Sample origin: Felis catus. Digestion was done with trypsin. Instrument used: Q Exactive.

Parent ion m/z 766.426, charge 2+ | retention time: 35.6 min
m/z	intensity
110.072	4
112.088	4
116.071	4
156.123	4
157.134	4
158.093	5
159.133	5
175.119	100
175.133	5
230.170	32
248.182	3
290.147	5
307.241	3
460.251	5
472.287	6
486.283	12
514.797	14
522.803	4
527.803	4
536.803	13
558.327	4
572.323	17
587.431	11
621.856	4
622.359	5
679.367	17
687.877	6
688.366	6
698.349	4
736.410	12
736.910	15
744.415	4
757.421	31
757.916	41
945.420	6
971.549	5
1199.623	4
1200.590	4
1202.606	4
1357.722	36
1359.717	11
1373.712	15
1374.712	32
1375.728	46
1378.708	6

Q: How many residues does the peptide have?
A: 9 amino acid residues.

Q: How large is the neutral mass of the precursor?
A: (m/z − 1.00728) × 2 = 1530.837 Da.

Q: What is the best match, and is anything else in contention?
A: (+229.16)-K(+229.16)SC(+57.02)HTAVDR - confident

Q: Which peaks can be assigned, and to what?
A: 175.12 -> y1; 290.15 -> y2; 460.25 -> y4; 945.42 -> y8; 587.43 -> b1; 971.55 -> b4; 486.28 -> b4^2; 536.80 -> b5^2; 572.32 -> b6^2; 621.86 -> b7^2; 1357.72 -> b8; 679.37 -> b8^2; 158.09 -> y1-NH3; 527.80 -> b5-H2O^2; 757.42 -> parent-H2O^2; 757.92 -> parent-NH3^2; 110.07 -> immonium H; 112.09 -> immonium R-NH3; 230.17 -> tag ion; 622.36 -> b7^2 M+1

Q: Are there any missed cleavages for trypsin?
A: The enzyme failed to cut after K1, giving a count of 1.

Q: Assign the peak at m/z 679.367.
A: m/z 679.367 is due to b8^2, that is, the first 8 residues (KSCHTAVD), charge 2+.